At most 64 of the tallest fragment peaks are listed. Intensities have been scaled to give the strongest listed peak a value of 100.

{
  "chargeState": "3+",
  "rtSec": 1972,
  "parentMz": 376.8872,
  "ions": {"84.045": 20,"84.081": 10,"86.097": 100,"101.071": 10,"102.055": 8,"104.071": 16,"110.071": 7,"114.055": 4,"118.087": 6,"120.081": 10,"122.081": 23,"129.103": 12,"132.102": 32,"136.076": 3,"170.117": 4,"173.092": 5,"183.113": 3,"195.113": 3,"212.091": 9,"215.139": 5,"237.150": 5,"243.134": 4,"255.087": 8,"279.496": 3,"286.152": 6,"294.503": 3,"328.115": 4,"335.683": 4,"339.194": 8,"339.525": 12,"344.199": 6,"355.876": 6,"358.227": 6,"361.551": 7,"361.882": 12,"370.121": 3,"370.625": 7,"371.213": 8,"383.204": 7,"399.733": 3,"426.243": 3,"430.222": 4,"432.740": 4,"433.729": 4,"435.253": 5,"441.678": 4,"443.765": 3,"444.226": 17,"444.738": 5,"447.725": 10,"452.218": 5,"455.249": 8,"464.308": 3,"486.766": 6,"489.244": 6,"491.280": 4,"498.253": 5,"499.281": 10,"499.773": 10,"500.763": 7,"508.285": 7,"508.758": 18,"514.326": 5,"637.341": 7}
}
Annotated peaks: 132.102 y1 | 286.152 b2 | 335.683 b5^2 | 399.733 b6^2 | 435.253 b7^2 | 499.281 b8^2 | 243.134 y2-17 | 426.243 b7-18^2 | 371.213 precursor-17^3 | 84.045 imm. E-18 | 84.081 imm. K-17 | 86.097 imm. L/I | 101.071 imm. Q | 102.055 imm. E
Suggested sequence: REDRLKAQL, 99%
Modified residues: none
Calculated mass: 1127.6411 Da
Mass error: -1.2 ppm
Intensity explained: 39%
Backbone bonds with an ion: 5 of 8
Residues whose order the peaks leave open: R1-E2, D3-L5

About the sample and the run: Taxonomy: Homo sapiens. Sample conditions: strain: HMy2.C1R transfected with HLA-B*40:02; material: B lymphoblastoid cells; extract: HLA class I-bound peptides (W6/32 immunoaffinity, acid elution). No enzymatic digestion preceded the measurement of these peptides. Mass spectrometer: Q Exactive. Fragmentation method: HCD.